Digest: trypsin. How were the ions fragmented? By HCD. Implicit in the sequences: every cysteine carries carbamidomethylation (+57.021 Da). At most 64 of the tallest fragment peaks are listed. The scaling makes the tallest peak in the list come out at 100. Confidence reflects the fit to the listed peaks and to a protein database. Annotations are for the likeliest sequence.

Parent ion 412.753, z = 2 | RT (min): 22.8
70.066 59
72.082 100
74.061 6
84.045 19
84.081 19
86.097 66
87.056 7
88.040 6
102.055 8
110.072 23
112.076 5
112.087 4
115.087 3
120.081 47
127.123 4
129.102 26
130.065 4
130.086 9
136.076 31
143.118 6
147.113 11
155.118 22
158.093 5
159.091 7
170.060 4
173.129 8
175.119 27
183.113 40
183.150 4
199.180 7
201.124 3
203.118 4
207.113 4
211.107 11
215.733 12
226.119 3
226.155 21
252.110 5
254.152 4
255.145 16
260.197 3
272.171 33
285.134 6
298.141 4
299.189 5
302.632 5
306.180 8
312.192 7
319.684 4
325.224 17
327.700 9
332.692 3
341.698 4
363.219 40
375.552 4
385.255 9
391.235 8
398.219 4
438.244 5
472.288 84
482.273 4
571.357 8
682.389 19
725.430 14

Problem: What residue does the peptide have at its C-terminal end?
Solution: Arginine, written R.

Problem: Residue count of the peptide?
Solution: 8 residues long.

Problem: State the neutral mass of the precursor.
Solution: 823.491 Da. Working: subtract the proton mass 1.00728 from the m/z, then multiply by 2.

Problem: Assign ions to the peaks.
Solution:
175.119	y1
272.171	y2
385.255	y3
201.124	b2
158.093	y1-17
255.145	y2-17
183.113	b2-18
254.152	b3-18
173.129	a2
70.066	immonium P
86.097	immonium L/I
112.087	immonium R-17

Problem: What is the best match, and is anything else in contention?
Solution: SLAPALPR 95%

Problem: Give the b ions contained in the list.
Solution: b2.

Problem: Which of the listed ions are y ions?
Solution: y1, y2 and y3.

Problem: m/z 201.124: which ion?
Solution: That's b2 at m/z 201.124, in other words the first 2 residues (SL), charge 1+.

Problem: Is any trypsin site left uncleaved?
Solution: Zero.